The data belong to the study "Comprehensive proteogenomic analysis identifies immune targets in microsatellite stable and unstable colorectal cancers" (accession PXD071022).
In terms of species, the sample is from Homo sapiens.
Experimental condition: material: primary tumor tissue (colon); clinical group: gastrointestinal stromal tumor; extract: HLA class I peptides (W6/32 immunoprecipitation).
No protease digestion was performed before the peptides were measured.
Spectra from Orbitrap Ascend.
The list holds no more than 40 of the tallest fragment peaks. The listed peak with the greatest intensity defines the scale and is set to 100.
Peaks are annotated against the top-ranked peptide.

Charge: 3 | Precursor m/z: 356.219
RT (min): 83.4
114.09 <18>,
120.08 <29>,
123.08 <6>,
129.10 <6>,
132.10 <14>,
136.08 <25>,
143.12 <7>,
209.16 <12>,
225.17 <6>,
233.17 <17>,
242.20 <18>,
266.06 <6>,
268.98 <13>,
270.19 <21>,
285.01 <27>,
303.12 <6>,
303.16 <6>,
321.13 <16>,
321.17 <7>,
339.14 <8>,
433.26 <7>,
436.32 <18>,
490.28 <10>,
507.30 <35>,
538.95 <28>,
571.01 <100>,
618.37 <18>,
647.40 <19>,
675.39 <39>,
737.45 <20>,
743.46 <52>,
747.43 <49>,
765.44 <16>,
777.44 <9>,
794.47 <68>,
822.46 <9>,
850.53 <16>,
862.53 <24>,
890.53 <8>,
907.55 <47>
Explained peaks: y1 +L at 132.10, b2 +RI at 270.19, b3 +Y at 433.26, b4 +G at 490.28, b5 +K at 618.37, b6 +F at 765.44, y1-18 at 114.09, b6-18 at 747.43, a2 at 242.20, a6 at 737.45, immonium F at 120.08, immonium Y at 136.08
Candidate: RIYGKFLGL (prob. 99%)
Mods: none
Monoisotopic mass: 1065.6335 Da
Share of listed intensity explained: 28%
Bonds covered: 6 of 8
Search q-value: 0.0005
Stretches of unproven order: R1-I2, L7-G8